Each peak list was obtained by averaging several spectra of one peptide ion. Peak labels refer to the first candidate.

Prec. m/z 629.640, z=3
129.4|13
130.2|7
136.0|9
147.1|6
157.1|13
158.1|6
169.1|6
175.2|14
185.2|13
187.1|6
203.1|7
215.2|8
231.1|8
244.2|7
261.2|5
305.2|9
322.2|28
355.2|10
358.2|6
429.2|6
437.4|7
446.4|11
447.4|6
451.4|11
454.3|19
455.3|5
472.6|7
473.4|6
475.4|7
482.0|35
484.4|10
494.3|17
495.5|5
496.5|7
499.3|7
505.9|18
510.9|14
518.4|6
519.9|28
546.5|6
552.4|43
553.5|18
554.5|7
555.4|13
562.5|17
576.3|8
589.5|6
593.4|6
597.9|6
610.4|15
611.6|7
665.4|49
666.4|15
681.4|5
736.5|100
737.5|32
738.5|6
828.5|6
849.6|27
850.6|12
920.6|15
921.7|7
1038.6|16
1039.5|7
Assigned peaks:
* 175.2 = y1 +R
* 322.2 = y2 +F
* 451.4 = y3 +E
* 552.4 = y4 +T
* 665.4 = y5 +I
* 736.5 = y6 +A
* 849.6 = y7 +I
* 920.6 = y8 +A
* 231.1 = b2 +DD
* 610.4 = b5 +NHK
* 484.4 = b8 2+ +PEM
* 1038.6 = b9 +A
* 519.9 = b9 2+
* 576.3 = b10 2+ +I
* 157.1 = y1-H2O
* 305.2 = y2-NH3
* 593.4 = b5-NH3
* 475.4 = b8-H2O 2+
* 510.9 = b9-H2O 2+
* 203.1 = a2
* 454.3 = a4
* 553.5 = y4 13C
* 666.4 = y5 13C
* 737.5 = y6 13C
* 850.6 = y7 13C
* 921.7 = y8 13C
* 1039.5 = b9 13C
Likeliest peptide: DDNHKPEMAIAITEFR - 99%
Modified residues: none | Calculated monoisotopic mass: 1885.8992 Da | Order not fixed by the main ion series: N3-K5, P6-M8

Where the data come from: Material from Zea mays was analysed. These are HCD spectra. The fragment scans are low resolution (about ±0.5 m/z).